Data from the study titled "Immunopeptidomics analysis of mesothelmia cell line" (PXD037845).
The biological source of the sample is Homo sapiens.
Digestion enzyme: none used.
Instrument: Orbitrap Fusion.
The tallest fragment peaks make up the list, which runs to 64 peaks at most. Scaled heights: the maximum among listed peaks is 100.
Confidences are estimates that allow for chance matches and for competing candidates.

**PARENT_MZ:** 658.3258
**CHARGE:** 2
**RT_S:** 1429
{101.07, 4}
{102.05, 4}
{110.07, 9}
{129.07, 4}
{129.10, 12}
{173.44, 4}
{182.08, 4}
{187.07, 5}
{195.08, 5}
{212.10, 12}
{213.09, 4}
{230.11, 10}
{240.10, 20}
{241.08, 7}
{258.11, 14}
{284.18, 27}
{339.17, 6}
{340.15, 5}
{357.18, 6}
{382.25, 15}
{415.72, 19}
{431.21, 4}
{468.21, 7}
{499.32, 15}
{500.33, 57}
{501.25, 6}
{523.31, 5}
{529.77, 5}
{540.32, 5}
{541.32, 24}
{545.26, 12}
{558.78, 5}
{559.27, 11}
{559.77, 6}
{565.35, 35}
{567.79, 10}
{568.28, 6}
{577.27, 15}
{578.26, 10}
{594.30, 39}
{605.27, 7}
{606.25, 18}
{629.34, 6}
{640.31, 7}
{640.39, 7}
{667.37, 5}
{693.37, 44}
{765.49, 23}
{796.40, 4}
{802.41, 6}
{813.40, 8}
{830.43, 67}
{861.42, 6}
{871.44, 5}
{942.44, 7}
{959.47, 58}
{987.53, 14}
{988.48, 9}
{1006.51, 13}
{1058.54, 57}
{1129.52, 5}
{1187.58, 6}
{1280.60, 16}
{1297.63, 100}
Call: QEVEHVRQQY, 99%
Mods: none | Elemental formula: C56H86N18O19 | Calculated monoisotopic mass: 1314.6317 Da | Mass error: +4.1 ppm | Backbone bonds with an ion: 8 of 9 | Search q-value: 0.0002 | From protein: Cingulin (CGN, Q9P2M7) | Precursor neutral mass: 1314.637 Da | Residues the ladder does not order: R7-Q8
Ions assigned: y1 +Y 182.08, y4 +RQQ 594.30, y5 +V 693.37, y6 +H 830.43, y6^2+ 415.72, y7 +E 959.47, y8 +V 1058.54, y8^2+ 529.77, y9 +E 1187.58, b2 +QE 258.11, b3 +V 357.18, b8 1006.51, b9^2+ +Q 567.79, y4-NH3 577.27, y6-NH3 813.40, y7-NH3 942.44, b2-H2O 240.10, b2-NH3 241.08, b3-H2O 339.17, b3-NH3 340.15, b4-H2O 468.21, b5-H2O 605.27, b5-NH3 606.25, b7-NH3 861.42, b7-NH3^2+ 431.21, b9-H2O^2+ 558.78, b9-NH3^2+ 559.27, a1 101.07, a2 230.11, imm(E) 102.05, imm(H) 110.07
Likely also present: GEEENQKRYY [z=2] - b2 187.07, y3 501.25, y4 629.34, y6 871.44, y8 1129.52